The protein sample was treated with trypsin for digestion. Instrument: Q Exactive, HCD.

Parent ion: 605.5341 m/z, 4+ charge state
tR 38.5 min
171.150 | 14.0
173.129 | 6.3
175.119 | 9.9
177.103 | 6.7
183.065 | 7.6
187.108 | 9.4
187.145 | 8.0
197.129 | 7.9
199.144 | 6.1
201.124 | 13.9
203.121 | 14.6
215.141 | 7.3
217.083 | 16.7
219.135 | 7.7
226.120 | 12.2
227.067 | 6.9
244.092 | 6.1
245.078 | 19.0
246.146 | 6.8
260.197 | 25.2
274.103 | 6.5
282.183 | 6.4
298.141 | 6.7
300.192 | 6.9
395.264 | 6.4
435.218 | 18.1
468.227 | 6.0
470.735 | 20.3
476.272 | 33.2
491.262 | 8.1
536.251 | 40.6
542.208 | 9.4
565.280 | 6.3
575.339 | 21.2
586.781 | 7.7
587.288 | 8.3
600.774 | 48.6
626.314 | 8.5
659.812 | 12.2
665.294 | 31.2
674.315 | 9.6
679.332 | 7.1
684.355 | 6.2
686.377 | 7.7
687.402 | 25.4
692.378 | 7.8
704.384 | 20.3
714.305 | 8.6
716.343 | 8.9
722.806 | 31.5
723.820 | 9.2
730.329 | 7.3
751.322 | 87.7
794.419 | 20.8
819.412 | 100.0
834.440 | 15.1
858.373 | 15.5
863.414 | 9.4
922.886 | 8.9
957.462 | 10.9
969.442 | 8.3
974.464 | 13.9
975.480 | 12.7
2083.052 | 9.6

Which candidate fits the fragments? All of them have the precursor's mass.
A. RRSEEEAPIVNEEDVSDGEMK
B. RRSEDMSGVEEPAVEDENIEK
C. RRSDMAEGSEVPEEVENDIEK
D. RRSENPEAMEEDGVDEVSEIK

D, i.e. RRSENPEAMEEDGVDEVSEIK.

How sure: near certain, 99%
Identified fragments:
- internal-VS, 187.11
- internal-SE, 217.08
- internal-ED-H2O, 227.07
- internal-EN, 244.09
- internal-ED, 245.08
- y2, 260.20
- internal-PEA, 298.14
- b7++, 435.22
- b8++, 470.74
- y4, 476.27
- b9++, 536.25
- y5, 575.34
- b10++, 600.77
- b11++, 665.29
- y6-H2O, 686.38
- y6, 704.38
- b12-NH3++, 714.31
- b12++, 722.81
- b13++, 751.32
- y7, 819.41
- b15++, 858.37
- b16++, 922.89
- y9, 975.48